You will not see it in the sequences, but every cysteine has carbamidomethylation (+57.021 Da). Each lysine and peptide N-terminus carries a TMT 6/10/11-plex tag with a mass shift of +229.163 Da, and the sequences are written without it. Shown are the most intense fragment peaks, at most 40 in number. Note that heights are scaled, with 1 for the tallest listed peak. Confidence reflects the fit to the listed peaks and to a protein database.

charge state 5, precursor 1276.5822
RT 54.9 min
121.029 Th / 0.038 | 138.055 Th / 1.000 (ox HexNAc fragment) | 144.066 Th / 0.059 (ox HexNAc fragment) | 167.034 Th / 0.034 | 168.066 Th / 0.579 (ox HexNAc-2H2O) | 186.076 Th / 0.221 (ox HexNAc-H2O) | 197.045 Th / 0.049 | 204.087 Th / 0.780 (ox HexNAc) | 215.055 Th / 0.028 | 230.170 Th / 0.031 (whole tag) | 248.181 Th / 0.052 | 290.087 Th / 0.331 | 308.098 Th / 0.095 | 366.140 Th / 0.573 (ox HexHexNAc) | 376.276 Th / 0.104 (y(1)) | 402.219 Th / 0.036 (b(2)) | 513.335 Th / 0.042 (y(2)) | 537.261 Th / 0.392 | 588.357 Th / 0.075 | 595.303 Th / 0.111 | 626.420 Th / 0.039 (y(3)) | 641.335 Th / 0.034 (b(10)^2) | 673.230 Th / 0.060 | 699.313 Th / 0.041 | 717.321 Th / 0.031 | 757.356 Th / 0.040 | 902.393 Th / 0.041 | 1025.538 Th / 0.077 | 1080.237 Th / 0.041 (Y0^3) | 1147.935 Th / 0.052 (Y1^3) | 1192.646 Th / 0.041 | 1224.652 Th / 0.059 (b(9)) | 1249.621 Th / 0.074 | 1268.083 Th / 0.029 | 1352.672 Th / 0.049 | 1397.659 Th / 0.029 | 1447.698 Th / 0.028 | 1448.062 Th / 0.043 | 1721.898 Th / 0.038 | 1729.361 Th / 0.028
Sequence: GDTHTQILEGLQFNLTQTAEADIHK with an N-glycan of about 3139 Da, composition not settled, taking the precursor as the M+1 isotope peak
Reliability: 90%
Measured neutral mass: 6377.875 Da

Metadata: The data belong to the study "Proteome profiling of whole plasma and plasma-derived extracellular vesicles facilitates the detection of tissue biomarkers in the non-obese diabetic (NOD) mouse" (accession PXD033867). The sample was prepared from Mus musculus. The sample: strain: NOD; fraction: HiRIEF fraction 02. The peptides result from digestion with trypsin. Acquisition details: instrument Q Exactive HF, fragmentation HCD.